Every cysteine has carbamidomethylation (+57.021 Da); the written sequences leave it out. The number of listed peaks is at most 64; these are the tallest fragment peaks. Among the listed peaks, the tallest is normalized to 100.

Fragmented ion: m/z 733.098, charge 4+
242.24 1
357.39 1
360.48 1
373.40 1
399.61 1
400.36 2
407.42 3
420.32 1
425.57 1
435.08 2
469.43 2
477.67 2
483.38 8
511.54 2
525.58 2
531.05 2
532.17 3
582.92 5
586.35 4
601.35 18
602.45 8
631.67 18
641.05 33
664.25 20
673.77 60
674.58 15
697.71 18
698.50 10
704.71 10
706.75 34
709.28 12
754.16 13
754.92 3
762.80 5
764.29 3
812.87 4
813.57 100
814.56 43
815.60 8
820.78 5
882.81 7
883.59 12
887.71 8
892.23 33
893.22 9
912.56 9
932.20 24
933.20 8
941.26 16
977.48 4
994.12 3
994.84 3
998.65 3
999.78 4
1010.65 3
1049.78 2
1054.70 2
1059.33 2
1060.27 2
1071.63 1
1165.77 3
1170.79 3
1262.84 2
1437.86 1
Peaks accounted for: 601.35 y6, 813.57 y8 +PD, 407.42 y8^2, 912.56 y9 +V, 525.58 y10^2 +H, 820.78 y16^2, 697.71 y21^3, 941.26 b19^2, 706.75 b21^3 +HV, 483.38 b10-98^2, 754.16 b15-18^2, 892.23 b19-98^2, 932.20 b19-18^2, 641.05 b20-98^3, 673.77 b20^3 or b21-98^3, 602.45 y6 iso1, 814.56 y8 iso1
Suggested sequence: DAGRPGERGS[Phospho]GGLFSPSTAHVPDGALGQR (confidence 0.65) / DAGRPGERGSGGLFS[Phospho]PSTAHVPDGALGQR (confidence 0.20)
These differ only in where the modification sits.
Precursor neutral mass: 2928.363 Da

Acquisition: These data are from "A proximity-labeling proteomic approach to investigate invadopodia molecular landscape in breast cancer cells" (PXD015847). The sample comes from Homo sapiens. Conditions of this sample: strain: MDA-MB-231; material: cells; extract: avidin pulldown of biotinylated proteins. Proteolysis was carried out with trypsin. What were the spectra measured on? LTQ Orbitrap Velos. Fragment m/z values are accurate only to about 0.5.